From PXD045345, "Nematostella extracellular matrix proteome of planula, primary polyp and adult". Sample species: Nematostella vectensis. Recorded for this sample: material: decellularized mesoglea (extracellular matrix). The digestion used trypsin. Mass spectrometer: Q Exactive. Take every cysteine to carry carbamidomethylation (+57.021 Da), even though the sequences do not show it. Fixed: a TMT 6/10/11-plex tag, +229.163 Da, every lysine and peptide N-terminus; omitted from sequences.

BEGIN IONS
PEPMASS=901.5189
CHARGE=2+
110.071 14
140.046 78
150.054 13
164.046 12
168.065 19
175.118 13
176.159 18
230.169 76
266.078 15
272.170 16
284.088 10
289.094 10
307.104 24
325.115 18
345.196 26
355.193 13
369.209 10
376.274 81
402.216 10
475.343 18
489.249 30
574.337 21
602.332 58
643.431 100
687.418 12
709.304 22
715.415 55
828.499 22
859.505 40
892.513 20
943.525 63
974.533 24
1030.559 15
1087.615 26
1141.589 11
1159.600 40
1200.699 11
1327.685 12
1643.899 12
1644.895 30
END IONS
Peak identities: 376.274 -> y(1); 475.343 -> y(2); 643.431 -> y(4); 859.505 -> y(6); 974.533 -> y(7); 1087.615 -> y(8); 1200.699 -> y(9); 345.196 -> b(1); 402.216 -> b(2); 489.249 -> b(3); 602.332 -> b(4); 715.415 -> b(5); 828.499 -> b(6); 943.525 -> b(7); 1030.559 -> b(8); 1159.600 -> b(9); 1327.685 -> b(11); 1141.589 -> b(9)-H2O; 574.337 -> a(4); 687.418 -> a(5); 892.513 -> precursor-H2O 2+; 230.169 -> whole tag
ID: DGSLILDSEPAVK
Probability correct: 99%
Alternative assignments: none in contention
Modifications: only the fixed ones
Calculated mass: 1801.0239 Da
Matched intensity: 69%
Bond coverage: 11 of 12
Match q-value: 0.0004
Order taken from the database: P10-A11